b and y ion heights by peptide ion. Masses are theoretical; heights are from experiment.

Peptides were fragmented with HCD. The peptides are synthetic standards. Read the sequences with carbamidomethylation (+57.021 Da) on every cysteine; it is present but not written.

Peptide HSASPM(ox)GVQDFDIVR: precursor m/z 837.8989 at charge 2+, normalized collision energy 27
175.119 -- 16 y1
225.098 -- 89 b2
274.187 -- 9 y2
296.135 -- 22 b3
383.167 -- 72 b4
387.271 -- 38 y3
502.298 -- 8 y4
627.255 -- 7 b6
646.819 -- 44 y11^2
649.367 -- 40 y5
690.335 -- 13 y12^2
764.394 -- 13 y6
769.369 -- 10 y14^2
783.345 -- 11 b8
892.452 -- 26 y7
991.521 -- 8 y8
1026.431 -- 18 b10
1048.542 -- 22 y9
1195.578 -- 7 y10
1288.526 -- 16 b12
1292.630 -- 100 y11
1379.662 -- 41 y12
1450.699 -- 55 y13
1500.679 -- 13 b14
1537.732 -- 29 y14

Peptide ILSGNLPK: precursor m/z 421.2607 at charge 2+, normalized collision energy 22
227.175 -- 27 b2
244.166 -- 6 y2
314.207 -- 1 b3
364.719 -- 2 y7^2
528.314 -- 3 y5
615.346 -- 100 y6
728.430 -- 20 y7

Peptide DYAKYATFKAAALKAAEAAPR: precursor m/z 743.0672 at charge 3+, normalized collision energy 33
175.119 -- 13 y1
272.172 -- 10 y2
279.098 -- 45 b2
343.209 -- 8 y3
350.135 -- 17 b3
407.233 -- 12 y8^2
414.246 -- 25 y4
463.775 -- 3 y9^2
478.230 -- 5 b4
499.293 -- 3 y10^2
534.812 -- 5 y11^2
543.289 -- 18 y5
570.330 -- 10 y12^2
580.293 -- 7 b10^2
614.326 -- 45 y6
615.811 -- 5 b11^2
634.378 -- 13 y13^2
641.293 -- 17 b5
651.330 -- 3 b12^2
685.363 -- 100 y7
707.912 -- 12 y14^2
712.330 -- 8 b6
758.436 -- 22 y15^2
771.919 -- 5 b14^2
793.954 -- 42 y16^2
807.438 -- 7 b15^2
813.458 -- 62 y8
842.956 -- 2 b16^2
875.486 -- 67 y17^2
907.478 -- 3 b17^2
926.542 -- 32 y9
939.533 -- 23 y18^2
960.446 -- 8 b8
975.052 -- 13 y19^2
997.579 -- 23 y10
1068.616 -- 23 y11
1088.541 -- 3 b9
1139.653 -- 27 y12
1159.578 -- 2 b10
1230.615 -- 2 b11
1267.748 -- 5 y13
1301.652 -- 3 b12

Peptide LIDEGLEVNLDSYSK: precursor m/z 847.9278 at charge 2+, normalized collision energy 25
147.113 -- 5 y1
227.175 -- 52 b2
234.145 -- 16 y2
342.202 -- 43 b3
397.208 -- 8 y3
471.245 -- 19 b4
484.240 -- 24 y4
528.266 -- 37 b5
599.267 -- 28 y5
612.809 -- 2 y11^2
641.350 -- 19 b6
677.330 -- 3 y12^2
712.351 -- 17 y6
734.844 -- 12 y13^2
770.393 -- 17 b7
791.386 -- 9 y14^2
826.394 -- 77 y7
869.461 -- 12 b8
925.463 -- 71 y8
983.504 -- 5 b9
1054.505 -- 99 y9
1096.589 -- 5 b10
1167.589 -- 27 y10
1211.615 -- 3 b11
1224.611 -- 68 y11
1353.653 -- 26 y12
1461.711 -- 1 b13
1468.680 -- 100 y13
1581.764 -- 3 y14

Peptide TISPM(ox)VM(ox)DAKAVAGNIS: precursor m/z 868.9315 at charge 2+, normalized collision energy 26
215.139 -- 21 b2
219.134 -- 11 y2
302.171 -- 15 b3
333.177 -- 3 y3
390.198 -- 6 y4
399.224 -- 2 b4
461.235 -- 10 y5
546.259 -- 3 b5
560.304 -- 4 y6
631.341 -- 3 y7
638.817 -- 3 b12^2
645.328 -- 6 b6
669.823 -- 2 y13^2
702.847 -- 2 b14^2
718.350 -- 100 y14^2
759.436 -- 4 y8
759.868 -- 15 b15^2
761.866 -- 35 y15^2
816.410 -- 10 b16^2
830.473 -- 5 y9
907.390 -- 2 b8
945.500 -- 5 y10
978.427 -- 2 b9
1092.535 -- 8 y11
1106.522 -- 2 b10
1177.559 -- 3 b11
1191.604 -- 8 y12
1276.628 -- 8 b12
1347.665 -- 5 b13
1435.692 -- 7 y14
1518.729 -- 2 b15
1522.724 -- 3 y15

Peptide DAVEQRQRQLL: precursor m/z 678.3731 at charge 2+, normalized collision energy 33
132.102 -- 3 y1
187.071 -- 17 b2
245.186 -- 5 y2
286.140 -- 10 b3
415.182 -- 4 b4
471.286 -- 35 y7^2
492.254 -- 15 b8^2
529.346 -- 4 y4
535.807 -- 3 y8^2
556.284 -- 9 b9^2
585.341 -- 2 y9^2
612.826 -- 8 b10^2
620.860 -- 100 y10^2
657.404 -- 8 y5
699.342 -- 4 b6
827.401 -- 2 b7